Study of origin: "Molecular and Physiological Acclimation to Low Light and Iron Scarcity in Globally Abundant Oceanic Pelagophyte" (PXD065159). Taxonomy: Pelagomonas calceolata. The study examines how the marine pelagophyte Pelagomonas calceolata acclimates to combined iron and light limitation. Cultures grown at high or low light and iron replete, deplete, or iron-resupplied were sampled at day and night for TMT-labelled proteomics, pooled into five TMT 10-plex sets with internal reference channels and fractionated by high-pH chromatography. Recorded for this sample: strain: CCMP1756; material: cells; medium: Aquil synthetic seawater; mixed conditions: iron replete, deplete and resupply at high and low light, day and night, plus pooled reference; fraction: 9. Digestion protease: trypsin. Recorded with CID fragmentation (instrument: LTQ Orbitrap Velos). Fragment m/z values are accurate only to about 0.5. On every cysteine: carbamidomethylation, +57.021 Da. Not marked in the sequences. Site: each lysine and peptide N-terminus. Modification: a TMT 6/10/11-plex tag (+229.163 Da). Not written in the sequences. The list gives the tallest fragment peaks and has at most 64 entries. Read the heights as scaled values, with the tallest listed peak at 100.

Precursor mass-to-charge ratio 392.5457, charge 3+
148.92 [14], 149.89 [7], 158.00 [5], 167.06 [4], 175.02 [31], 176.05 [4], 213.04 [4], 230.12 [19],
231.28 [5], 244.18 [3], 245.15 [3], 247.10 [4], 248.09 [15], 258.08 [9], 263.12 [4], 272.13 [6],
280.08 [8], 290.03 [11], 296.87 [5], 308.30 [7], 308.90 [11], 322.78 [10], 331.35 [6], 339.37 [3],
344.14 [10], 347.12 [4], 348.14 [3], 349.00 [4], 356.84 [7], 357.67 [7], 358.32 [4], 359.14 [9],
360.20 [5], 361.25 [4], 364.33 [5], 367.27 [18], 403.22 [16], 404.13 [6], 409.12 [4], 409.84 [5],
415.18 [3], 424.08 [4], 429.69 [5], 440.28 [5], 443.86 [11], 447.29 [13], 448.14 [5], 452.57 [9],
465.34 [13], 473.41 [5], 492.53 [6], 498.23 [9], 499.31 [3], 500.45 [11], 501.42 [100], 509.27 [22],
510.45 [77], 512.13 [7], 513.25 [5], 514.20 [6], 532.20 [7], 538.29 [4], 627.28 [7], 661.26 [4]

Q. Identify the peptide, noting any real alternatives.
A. EREELDR (secure)

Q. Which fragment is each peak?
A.
- y1, 175.02
- y2, 290.03
- b3²⁺ or y5-NH3²⁺, 322.78
- b1, 359.14
- y3, 403.22
- y3 iso1, 404.13
- b5²⁺, 443.86
- b2-NH3, 498.23
- b2-NH3 iso1, 499.31
- b6²⁺, 501.42
- y4, 532.20
- y5, 661.26

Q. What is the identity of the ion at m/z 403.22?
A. The peak at m/z 403.22 belongs to y3, i.e. the last 3 residues (LDR), charge 1+.

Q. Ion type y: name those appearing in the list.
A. y1, y2, y3, y4 and y5.

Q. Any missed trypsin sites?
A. 1, C-terminal to R2.

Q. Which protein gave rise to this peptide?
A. SAP domain-containing protein (PCAL00307_LOCUS21328, A0A7S4A723), residues 118 to 124.